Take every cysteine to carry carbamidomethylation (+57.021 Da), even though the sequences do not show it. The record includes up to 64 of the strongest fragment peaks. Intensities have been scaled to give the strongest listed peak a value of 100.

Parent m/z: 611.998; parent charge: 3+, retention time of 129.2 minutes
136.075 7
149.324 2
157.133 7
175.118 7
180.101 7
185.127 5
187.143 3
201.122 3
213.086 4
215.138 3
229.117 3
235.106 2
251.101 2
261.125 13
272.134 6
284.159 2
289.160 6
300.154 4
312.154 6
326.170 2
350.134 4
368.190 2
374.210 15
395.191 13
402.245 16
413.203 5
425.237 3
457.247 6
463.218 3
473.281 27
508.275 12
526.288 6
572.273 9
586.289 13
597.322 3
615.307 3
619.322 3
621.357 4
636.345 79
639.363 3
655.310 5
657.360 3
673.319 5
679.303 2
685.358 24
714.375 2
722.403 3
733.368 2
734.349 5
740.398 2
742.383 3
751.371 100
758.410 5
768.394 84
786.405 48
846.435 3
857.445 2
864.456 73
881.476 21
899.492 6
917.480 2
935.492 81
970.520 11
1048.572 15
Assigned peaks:
175.118 y1
289.160 y2
402.245 y3
473.281 y4
636.345 y5
751.371 y6
864.456 y7
935.492 y8
1048.572 y9
261.125 b2
374.210 b3
586.289 b5
685.358 b6
786.405 b7
899.492 b8
970.520 b9
272.134 y2-NH3
619.322 y5-NH3
733.368 y6-H2O
734.349 y6-NH3
917.480 y8-H2O
621.357 b6-CH4SO
722.403 b7-CH4SO
768.394 b7-H2O
881.476 b8-H2O
657.360 a6
758.410 a7
157.133 int. IA-CO
185.127 int. IA
187.143 int. TI-CO
201.122 int. VT
213.086 int. PD
215.138 int. TI
229.117 int. LD
235.106 int. YA
300.154 int. ALD
312.154 int. PDV
326.170 int. LPD
350.134 int. DYA
413.203 int. PDVT
425.237 int. LPDV
463.218 int. ALDY
526.288 int. PDVTI
597.322 int. PDVTIA
136.075 immonium Y
Peptide call: IM[+15.9949]LPDVTIALDYALNR, probability 99%
Molecular formula: C82H136N20O25S; Calculated mass: 1832.9706 Da; Precursor neutral mass: 1832.972 Da; Order not shown by the fragments: I1-M2, P4-D5

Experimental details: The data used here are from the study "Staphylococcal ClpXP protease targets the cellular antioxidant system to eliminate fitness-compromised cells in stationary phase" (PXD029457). Sample species: Staphylococcus aureus. The enzyme used for digestion was trypsin. MS/MS acquired on Orbitrap Fusion Lumos.